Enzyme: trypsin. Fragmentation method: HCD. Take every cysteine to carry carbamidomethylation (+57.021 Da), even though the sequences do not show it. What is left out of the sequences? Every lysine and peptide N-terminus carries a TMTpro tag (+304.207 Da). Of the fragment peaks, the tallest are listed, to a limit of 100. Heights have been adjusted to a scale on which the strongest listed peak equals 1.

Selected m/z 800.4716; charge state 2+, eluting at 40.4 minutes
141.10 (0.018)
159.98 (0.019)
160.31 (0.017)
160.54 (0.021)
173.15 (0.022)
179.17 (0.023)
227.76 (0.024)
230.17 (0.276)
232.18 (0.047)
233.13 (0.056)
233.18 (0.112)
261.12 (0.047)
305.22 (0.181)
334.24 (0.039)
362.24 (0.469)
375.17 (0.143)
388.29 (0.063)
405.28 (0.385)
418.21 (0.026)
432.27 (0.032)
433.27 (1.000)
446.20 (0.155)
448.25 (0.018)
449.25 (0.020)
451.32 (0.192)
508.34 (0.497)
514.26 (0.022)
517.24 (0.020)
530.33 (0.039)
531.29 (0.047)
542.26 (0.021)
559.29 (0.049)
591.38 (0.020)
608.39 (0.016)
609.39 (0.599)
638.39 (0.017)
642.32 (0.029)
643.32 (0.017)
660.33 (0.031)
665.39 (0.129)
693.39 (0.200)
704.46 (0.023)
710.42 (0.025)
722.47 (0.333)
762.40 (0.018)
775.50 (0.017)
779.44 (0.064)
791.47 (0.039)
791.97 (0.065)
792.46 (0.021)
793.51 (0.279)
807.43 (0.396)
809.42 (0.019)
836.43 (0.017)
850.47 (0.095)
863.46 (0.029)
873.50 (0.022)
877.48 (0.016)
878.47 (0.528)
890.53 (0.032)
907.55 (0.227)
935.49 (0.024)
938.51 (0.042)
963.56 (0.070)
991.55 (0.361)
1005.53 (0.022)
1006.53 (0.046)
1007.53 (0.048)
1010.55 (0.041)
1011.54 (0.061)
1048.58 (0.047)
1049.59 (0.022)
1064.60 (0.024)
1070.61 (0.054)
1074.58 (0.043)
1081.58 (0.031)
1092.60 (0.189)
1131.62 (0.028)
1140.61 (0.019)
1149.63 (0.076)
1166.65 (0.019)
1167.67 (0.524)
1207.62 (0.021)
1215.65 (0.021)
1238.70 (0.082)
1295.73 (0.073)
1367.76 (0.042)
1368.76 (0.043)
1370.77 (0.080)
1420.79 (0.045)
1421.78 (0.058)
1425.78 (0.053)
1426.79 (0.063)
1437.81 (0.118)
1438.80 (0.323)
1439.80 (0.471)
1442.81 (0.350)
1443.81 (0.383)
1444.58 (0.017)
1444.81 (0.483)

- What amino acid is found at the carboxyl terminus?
  Lysine, symbol K.

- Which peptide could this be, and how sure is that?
  * GAPYNALTGK [very strong]

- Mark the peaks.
  PY-CO internal 233.13
PY internal 261.12
whole tag 305.22
a1 334.24
b1 362.24
PYN internal 375.17
a2 405.28
b2 433.27
APYN internal 446.20
y1 451.32
y2 508.34
b3 530.33
PYNAL internal 559.29
y3-H2O 591.38
y3 609.39
PYNALT internal 660.33
a4 665.39
b4 693.39
y4-H2O 704.46
y4 722.47
y5-H2O 775.50
a5 779.44
parent-H2O++ 791.47
parent-H2O++ isotope 791.97
y5 793.51
b5 807.43
a6 850.47
b6 878.47
y6-NH3 890.53
y6 907.55
a7 963.56
b7 991.55
a8 1064.60
y7 1070.61
b8-H2O 1074.58
b8 1092.60
b9-H2O 1131.62
b9 1149.63
y8 1167.67
y9 1238.70

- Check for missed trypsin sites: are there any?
  None present.

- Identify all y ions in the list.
  y1, y2, y3, y4, y5, y6, y7, y8 and y9.